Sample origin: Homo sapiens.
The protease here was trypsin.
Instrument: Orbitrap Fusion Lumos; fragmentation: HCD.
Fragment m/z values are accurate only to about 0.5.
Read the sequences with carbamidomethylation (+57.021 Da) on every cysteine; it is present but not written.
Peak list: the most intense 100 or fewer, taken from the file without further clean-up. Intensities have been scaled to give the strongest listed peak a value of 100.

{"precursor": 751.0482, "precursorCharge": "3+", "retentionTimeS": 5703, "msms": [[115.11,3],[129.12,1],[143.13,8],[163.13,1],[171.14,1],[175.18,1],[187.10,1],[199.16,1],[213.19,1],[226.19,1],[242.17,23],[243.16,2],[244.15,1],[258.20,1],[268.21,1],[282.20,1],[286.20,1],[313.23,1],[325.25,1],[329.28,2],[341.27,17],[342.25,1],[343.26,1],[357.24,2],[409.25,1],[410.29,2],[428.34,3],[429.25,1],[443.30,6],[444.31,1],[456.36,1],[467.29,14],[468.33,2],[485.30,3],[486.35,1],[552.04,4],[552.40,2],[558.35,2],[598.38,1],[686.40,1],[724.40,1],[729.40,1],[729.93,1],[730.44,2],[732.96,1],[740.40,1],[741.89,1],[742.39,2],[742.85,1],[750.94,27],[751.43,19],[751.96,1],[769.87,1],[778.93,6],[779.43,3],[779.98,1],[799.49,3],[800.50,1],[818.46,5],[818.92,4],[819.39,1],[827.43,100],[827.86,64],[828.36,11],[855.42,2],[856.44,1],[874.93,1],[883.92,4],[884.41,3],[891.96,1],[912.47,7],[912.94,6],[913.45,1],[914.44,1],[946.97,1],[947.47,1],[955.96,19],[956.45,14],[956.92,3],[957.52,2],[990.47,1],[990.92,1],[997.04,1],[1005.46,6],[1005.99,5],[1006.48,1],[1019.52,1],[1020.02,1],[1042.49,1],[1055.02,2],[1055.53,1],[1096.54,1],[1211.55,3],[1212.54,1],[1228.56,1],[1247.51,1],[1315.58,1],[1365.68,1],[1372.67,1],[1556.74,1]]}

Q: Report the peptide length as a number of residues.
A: Residue count: 20.

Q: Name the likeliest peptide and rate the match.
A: (carb)-VVVSGLPPSGSWQDLKDHMR
Reliability: very likely, 90%

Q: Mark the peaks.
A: 443.30 [y3], 799.49 [y6], 778.93 [y13++], 827.43 [y14++], 552.04 [y14+++], 883.92 [y15++], 912.47 [y16++], 955.96 [y17++], 1005.99 [y18++], 143.13 [b1], 242.17 [b2], 341.27 [b3], 428.34 [b4], 485.30 [b5], 1211.55 [y9-NH3], 818.46 [y14-H2O++], 467.29 [b5-H2O], 115.11 [a1], 429.25 [b4 isotope], 444.31 [y3 isotope], 468.33 [b5-H2O isotope], 486.35 [b5 isotope], 800.50 [y6 isotope], 1212.54 [y9-NH3 isotope]

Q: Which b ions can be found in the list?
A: b1, b2, b3, b4 and b5.

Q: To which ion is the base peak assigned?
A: Identity of m/z 827.43: y14++ - the last 14 residues (PPSGSWQDLKDHMR), charge 2+.

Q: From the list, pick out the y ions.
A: y3, y6, y13, y14, y15, y16, y17 and y18.